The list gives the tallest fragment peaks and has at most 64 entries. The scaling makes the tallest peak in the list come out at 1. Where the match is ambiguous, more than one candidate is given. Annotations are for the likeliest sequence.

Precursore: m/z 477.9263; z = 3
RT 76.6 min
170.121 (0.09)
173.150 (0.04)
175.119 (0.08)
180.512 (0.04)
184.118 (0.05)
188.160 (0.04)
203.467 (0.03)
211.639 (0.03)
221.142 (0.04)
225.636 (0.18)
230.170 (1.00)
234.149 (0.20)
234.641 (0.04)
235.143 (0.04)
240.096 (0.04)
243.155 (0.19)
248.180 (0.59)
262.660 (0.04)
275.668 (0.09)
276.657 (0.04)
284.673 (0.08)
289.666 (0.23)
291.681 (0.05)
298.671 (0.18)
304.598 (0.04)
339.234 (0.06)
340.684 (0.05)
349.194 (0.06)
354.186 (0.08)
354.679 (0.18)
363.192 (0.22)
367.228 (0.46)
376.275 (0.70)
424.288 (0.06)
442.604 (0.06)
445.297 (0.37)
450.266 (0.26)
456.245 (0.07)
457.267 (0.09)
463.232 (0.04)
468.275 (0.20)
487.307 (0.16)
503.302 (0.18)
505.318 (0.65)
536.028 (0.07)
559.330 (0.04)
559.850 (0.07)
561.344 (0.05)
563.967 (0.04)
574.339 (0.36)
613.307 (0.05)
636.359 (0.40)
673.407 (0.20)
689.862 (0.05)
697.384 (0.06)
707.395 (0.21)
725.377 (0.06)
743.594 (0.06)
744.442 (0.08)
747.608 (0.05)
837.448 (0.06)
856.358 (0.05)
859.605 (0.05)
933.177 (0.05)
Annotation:
376.275	y1
505.318	y2
636.359	y3
707.395	y4
367.228	b1
184.118	b1++
468.275	b2
234.641	b2++
298.671	b3++
725.377	b4
363.192	b4++
487.307	y2-H2O
450.266	b2-H2O
225.636	b2-H2O++
289.666	b3-H2O++
354.186	b4-H2O++
354.679	b4-NH3++
339.234	a1
697.384	a4
230.170	tag ion
Suggested sequence: [TMT6plex]-HTQEAMEK[TMT6plex] [99%]
Calculated mass: 1430.7593 Da
Precursor mass error: -1.6 ppm
Bonds covered: 7 of 7
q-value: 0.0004
Protein: Proto-oncogene vav (VAV1, P15498)
Residues: 346-353
Protein's organism: Homo sapiens
Neutral mass: 1430.757 Da
Stretches of unproven order: none

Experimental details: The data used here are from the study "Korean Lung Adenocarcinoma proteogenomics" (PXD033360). This one is from Homo sapiens. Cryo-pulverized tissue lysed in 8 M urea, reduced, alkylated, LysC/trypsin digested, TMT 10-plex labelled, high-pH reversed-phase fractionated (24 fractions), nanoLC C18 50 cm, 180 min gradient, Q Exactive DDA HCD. The sample: material: lung tissue; clinical group: never-smoker lung adenocarcinoma without EGFR or ALK alteration; extract: tryptic peptides, high-pH reversed-phase fraction, global proteome; fraction: 24. Digestion protease: trypsin. Fragmentation was carried out by HCD, with Q Exactive as the instrument.